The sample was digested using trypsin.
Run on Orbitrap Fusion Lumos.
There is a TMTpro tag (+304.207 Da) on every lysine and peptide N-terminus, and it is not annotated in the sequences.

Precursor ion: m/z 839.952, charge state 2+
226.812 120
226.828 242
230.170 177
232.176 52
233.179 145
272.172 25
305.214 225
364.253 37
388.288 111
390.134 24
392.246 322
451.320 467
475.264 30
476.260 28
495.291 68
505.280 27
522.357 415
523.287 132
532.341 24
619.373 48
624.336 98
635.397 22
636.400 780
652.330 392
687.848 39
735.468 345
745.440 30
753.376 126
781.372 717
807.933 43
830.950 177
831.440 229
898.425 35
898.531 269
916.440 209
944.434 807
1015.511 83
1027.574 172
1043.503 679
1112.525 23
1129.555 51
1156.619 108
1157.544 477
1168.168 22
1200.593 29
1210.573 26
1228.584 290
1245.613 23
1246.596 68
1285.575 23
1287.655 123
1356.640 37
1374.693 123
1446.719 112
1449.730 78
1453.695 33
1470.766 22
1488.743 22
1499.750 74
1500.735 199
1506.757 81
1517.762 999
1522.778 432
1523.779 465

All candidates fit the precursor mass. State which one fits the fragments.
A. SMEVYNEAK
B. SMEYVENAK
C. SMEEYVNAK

Choice C (SMEEYVNAK). The number of matched b and y ions is 10 for A, 12 for B and 16 for C.

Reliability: confident, 99%
Ion assignments:
mz,ion
305.214,tag ion
364.253,a1+
390.134,int. MEE
392.246,b1+
451.320,y1+
495.291,a2+
505.280,b2-H2O+
522.357,y2+
523.287,b2+
619.373,y3-NH3+
624.336,a3+
636.400,y3+
652.330,b3+
735.468,y4+
753.376,a4+
781.372,b4+
830.950,precursor-H2O++
831.440,precursor-NH3++
898.531,y5+
916.440,a5+
944.434,b5+
1015.511,a6+
1027.574,y6+
1043.503,b6+
1129.555,a7+
1156.619,y7+
1157.544,b7+
1200.593,a8+
1210.573,b8-H2O+
1228.584,b8+
1287.655,y8+